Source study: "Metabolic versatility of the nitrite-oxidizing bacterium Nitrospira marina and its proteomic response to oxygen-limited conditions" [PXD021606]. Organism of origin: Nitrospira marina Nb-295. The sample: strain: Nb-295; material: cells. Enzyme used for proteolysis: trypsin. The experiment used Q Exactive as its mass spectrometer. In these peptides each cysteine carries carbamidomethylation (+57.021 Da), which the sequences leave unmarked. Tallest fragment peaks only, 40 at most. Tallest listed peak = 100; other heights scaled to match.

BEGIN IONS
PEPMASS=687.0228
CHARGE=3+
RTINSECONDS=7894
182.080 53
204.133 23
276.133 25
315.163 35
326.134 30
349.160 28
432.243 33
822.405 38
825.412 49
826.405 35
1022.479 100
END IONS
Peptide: IADHATNVAELVVYMVEGK
Assignment confidence: very likely
Mass error: +0.5 ppm; Share of listed intensity explained: 62%; Bond coverage: 5 of 18; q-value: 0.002; From protein: Phosphate-specific transport system accessory protein PhoU (phoU, A0A0K2GJG8); Observed mass: 2058.047 Da; Residues the ladder does not order: I1-V8, A9-E10, L11-V12, V13-M15, V16-E17, G18-K19
Fragment assignments: 204.133 = y2 | 315.163 = y3-H2O | 432.243 = y4 | 822.405 = b8 | 825.412 = y7 | 1022.479 = b10